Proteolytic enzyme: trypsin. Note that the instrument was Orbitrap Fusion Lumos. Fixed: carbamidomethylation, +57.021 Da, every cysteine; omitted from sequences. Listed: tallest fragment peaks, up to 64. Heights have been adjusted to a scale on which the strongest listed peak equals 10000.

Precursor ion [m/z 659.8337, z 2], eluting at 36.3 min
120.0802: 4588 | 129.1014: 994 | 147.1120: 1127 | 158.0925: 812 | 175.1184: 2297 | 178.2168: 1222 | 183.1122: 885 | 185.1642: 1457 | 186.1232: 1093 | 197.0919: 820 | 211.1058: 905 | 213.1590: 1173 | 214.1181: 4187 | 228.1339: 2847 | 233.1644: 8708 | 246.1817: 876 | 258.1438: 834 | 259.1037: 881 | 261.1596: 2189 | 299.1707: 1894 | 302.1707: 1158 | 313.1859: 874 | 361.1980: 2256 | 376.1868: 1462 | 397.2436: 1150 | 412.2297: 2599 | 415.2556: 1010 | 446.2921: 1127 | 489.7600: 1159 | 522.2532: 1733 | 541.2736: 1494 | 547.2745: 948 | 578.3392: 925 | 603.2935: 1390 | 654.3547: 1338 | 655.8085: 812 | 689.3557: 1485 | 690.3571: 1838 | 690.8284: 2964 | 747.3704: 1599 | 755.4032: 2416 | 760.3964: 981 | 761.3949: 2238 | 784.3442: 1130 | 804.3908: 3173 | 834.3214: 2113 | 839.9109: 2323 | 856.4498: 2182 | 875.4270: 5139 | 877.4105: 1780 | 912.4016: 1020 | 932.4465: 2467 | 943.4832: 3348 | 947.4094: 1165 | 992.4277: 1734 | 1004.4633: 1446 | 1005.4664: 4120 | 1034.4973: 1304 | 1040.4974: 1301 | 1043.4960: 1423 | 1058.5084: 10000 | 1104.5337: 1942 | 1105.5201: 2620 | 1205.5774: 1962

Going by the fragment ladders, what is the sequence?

The precursor has m/z 659.8337 and charge 2+, which gives a neutral mass of 1317.653 Da.

y series, read from the C-terminus, beginning at water plus a proton (19.018):
y1 147.1120: +128.0942 = K
y3 412.2297: +265.1177 = a gap that could be H + Q
y4 541.2736: +129.0439 = E
y5 654.3547: +113.0811 = L/I
y6 755.4032: +101.0485 = T
y7 856.4498: +101.0466 = T
y8 943.4832: +87.0334 = S
y9 1058.5084: +115.0252 = D
y10 1205.5774: +147.0690 = F
Beyond the last y ion, up to the whole peptide (MH+): 113.08 = L/I

b-ion ladder, read starting at the N-terminus, from a single proton (1.007):
b2 261.1596: +260.1523 = a gap that could be F + L/I
b3 376.1868: +115.0272 = D

Putting the steps together: LFDSTTLE{265.1177}K. This is not a full sequence. Each L may be isoleucine.

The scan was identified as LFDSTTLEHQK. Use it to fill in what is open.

HQ weighs 265.117, for the gap of 265.1177.
Peptide mass: 1317.656 Da (calculated).

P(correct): 99%
Peaks accounted for: 147.11 = y1, 412.23 = y3, 541.27 = y4, 654.35 = y5, 755.40 = y6, 856.45 = y7, 943.48 = y8, 1058.51 = y9, 1205.58 = y10, 603.29 = y10++, 261.16 = b2, 376.19 = b3, 129.10 = y1-H2O, 258.14 = y2-NH3, 1040.50 = y9-H2O, 233.16 = a2, 120.08 = imm(F)